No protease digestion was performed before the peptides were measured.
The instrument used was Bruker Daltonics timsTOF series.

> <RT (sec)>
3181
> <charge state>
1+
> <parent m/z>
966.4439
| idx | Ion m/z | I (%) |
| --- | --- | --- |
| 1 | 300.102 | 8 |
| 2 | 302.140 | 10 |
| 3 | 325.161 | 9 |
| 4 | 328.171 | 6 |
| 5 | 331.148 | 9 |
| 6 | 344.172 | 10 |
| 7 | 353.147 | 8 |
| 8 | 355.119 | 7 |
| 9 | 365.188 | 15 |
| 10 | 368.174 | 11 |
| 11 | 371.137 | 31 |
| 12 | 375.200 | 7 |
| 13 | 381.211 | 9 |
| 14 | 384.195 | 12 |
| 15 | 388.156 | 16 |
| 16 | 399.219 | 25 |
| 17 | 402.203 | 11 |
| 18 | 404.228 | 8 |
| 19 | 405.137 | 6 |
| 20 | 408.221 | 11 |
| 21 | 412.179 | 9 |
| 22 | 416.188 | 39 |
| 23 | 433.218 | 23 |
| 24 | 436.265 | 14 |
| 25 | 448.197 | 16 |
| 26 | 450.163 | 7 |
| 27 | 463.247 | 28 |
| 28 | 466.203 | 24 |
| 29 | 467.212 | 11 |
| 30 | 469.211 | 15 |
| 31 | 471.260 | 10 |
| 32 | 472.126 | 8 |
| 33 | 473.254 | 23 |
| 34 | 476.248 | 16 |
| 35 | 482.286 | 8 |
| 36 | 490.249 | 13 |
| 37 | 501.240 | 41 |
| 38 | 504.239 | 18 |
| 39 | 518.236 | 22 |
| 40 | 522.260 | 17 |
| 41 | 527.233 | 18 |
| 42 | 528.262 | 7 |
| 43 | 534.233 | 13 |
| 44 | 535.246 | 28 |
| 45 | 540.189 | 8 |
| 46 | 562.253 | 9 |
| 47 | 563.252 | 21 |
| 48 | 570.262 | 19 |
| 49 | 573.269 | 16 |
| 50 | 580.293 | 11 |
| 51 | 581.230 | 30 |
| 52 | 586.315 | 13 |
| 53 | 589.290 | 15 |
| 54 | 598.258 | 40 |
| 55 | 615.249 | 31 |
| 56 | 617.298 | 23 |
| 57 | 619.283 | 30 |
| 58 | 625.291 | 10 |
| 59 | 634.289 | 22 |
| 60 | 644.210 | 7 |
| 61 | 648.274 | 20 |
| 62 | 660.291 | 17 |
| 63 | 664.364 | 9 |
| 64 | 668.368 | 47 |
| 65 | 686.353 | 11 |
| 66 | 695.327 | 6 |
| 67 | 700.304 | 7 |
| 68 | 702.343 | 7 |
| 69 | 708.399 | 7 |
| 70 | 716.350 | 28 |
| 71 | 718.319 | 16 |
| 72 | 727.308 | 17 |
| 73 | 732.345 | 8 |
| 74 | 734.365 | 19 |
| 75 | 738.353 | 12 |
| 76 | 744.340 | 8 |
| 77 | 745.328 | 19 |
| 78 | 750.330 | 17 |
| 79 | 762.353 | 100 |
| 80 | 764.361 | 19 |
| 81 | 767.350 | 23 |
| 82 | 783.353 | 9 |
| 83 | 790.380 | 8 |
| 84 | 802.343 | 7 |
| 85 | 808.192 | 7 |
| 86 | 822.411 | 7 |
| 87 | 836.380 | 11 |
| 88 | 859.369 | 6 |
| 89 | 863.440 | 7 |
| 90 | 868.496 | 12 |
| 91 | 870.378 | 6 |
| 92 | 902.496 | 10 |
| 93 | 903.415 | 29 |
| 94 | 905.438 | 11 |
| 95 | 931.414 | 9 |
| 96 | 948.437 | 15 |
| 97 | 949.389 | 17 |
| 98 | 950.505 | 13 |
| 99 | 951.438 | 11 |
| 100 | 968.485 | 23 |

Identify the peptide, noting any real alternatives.
AQMGLNFW
Confidence: 98%

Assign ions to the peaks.
b3 = 331.148, b4-NH3 = 371.137, int. LNF = 375.200, b4 = 388.156, int. MGLN = 416.188, y3-H2O = 448.197, y3 = 466.203, y3+i = 467.212, a5 = 473.254, b5 = 501.240, y4-NH3 = 562.253, b6-NH3 = 598.258, y5-NH3 = 619.283, a7 = 734.365, b7-H2O = 744.340, b7-NH3 = 745.328, y6-NH3 = 750.330, b7 = 762.353, y6 = 767.350, p-H2O = 948.437, p-NH3 = 949.389

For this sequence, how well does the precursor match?
The expected m/z is 966.4502, making the error -6.5 ppm.

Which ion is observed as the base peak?
m/z 762.353 is b7: the first 7 residues (AQMGLNF), charge 1+.